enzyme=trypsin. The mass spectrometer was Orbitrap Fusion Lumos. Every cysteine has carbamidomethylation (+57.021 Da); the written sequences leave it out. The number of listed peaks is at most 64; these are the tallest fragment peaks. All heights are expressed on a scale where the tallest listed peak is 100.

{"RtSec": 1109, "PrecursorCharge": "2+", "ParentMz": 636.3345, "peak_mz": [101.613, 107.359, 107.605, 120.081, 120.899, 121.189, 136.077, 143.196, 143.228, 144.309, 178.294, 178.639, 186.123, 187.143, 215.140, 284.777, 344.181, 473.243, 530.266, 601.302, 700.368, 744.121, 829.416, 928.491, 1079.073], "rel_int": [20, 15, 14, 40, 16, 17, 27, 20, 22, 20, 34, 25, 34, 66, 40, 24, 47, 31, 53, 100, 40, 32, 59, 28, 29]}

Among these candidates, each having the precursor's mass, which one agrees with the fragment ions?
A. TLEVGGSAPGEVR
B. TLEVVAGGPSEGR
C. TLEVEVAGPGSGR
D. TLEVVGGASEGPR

Candidate C. Ion types: b and y; matched: 4 for A, 4 for B, 8 for C and 4 for D.

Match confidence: 0.99
Peak annotations:
a2 187.143
b2 215.140
b3 344.181
y5 473.243
y6 530.266
y7 601.302
y8 700.368
y9 829.416
y10 928.491